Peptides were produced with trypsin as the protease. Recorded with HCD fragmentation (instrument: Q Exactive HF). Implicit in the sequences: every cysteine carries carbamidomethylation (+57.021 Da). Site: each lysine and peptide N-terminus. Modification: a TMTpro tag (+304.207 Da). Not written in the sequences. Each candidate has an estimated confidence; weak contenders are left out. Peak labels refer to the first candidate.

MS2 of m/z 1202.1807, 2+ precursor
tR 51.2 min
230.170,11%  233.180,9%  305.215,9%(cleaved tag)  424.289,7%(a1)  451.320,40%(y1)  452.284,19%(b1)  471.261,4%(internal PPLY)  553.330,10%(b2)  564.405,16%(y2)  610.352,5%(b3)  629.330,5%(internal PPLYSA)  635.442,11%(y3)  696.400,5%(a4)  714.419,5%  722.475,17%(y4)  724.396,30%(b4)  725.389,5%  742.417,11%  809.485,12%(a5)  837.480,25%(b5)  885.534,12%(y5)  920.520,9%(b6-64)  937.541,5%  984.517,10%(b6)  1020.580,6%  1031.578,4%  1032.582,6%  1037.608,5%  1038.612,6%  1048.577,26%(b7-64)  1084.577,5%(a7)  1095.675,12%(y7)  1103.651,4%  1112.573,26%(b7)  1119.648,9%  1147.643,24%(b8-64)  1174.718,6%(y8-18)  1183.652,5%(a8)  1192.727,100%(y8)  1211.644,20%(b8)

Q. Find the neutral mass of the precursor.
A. 2402.347 Da, which is the difference m/z − 1.00728 multiplied by 2.

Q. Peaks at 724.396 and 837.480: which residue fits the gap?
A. The gap comes to 113.084. The residue that fits is leucine or isoleucine (L/I), residue mass 113.084.

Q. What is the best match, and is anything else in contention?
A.
- FTGNIM[Oxidation]QVPPLYSALK 0.99

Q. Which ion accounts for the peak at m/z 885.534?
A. That peak, m/z 885.534, is y5: the last 5 residues (YSALK), charge 1+.

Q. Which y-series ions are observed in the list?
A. y1, y2, y3, y4, y5, y7 and y8.